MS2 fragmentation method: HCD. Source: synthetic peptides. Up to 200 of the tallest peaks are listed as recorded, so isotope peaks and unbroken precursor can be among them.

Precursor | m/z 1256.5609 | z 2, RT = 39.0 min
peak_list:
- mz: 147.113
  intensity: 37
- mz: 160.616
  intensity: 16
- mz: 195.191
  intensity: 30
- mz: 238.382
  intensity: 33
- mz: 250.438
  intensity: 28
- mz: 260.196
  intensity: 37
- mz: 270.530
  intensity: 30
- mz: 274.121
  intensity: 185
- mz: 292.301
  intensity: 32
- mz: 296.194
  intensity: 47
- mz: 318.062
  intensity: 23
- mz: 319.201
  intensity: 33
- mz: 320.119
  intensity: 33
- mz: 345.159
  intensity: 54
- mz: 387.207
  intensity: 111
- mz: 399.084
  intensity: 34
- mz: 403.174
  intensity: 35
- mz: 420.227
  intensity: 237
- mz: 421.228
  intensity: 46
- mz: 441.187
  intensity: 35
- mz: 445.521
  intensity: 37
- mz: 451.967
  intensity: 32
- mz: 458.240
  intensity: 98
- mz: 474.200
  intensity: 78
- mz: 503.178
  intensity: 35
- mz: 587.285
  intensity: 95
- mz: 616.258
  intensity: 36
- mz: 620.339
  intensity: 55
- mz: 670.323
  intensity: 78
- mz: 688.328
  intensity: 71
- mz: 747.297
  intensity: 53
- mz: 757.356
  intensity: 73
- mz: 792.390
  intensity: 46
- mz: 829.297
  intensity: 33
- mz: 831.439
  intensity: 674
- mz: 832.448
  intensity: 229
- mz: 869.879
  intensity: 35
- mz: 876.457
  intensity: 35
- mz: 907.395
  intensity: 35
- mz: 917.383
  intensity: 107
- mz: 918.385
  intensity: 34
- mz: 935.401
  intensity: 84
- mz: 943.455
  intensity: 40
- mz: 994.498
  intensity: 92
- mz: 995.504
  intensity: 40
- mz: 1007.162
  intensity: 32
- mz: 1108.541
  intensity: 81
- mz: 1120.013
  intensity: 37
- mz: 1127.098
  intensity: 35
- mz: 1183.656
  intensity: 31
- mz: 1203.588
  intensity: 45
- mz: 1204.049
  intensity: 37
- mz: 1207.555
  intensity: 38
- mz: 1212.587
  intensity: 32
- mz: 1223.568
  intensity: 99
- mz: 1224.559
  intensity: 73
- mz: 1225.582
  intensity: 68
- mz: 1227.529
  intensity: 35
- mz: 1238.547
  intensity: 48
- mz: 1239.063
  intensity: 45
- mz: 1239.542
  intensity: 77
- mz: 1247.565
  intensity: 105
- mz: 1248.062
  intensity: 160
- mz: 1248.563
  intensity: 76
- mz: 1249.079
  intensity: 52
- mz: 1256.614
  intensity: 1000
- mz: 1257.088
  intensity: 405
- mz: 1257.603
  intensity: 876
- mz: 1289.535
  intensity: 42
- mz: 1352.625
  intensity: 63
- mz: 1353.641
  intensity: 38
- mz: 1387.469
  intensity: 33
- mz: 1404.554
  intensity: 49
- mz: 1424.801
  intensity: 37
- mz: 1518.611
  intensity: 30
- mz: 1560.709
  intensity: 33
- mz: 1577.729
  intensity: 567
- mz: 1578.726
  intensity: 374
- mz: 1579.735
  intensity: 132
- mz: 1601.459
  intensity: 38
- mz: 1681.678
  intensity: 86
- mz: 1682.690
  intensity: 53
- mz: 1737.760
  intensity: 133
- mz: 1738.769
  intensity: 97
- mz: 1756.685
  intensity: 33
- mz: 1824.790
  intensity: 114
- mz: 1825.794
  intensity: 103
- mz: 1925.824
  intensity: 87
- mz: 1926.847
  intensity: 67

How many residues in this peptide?
The peptide is 21 residues long.

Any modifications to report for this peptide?
Yes, list carbamidomethylation on C2, carbamidomethylation on C8 and carbamidomethylation on C19.

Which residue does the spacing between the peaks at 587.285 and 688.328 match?
With a residue mass of 101.048, threonine (T) matches the gap of 101.043.

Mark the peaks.
147.113 y1 | 260.196 y2 | 274.121 b2 | 345.159 int C[Carbamidomethyl]LA | 387.207 b3 | 420.227 y3 | 421.228 y3 iso1 | 458.240 b4 | 474.200 int C[Carbamidomethyl]LAE | 587.285 b5 | 620.339 y5 | 670.323 b6-H2O | 688.328 b6 | 747.297 int PQEDNY | 757.356 b7-H2O | 831.439 y7 | 832.448 y7 iso1 | 907.395 a8 | 917.383 b8-H2O | 918.385 b8-H2O iso1 | 935.401 b8 | 994.498 y8 | 995.504 y8 iso1 | 1108.541 y9 | 1120.013 y19^2 | 1223.568 y10 | 1247.565 parent-H2O^2 | 1248.062 parent-H2O^2 iso1 | 1248.563 parent-H2O^2 iso2 | 1289.535 b11 | 1352.625 y11 | 1404.554 b12 | 1518.611 b13 | 1560.709 y13-NH3 | 1577.729 y13 | 1578.726 y13 iso1 | 1579.735 y13 iso2 | 1681.678 b14 | 1682.690 b14 iso1 | 1737.760 y14 | 1738.769 y14 iso1 | 1824.790 y15 | 1825.794 y15 iso1 | 1925.824 y16

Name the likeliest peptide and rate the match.
LC[Carbamidomethyl]LAETSC[Carbamidomethyl]PQEDNYPNSLC[Carbamidomethyl]IK
Certainty: 99%
Alternatives: none

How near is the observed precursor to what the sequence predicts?
We calculate m/z 1256.5613, so the error is -0.3 ppm.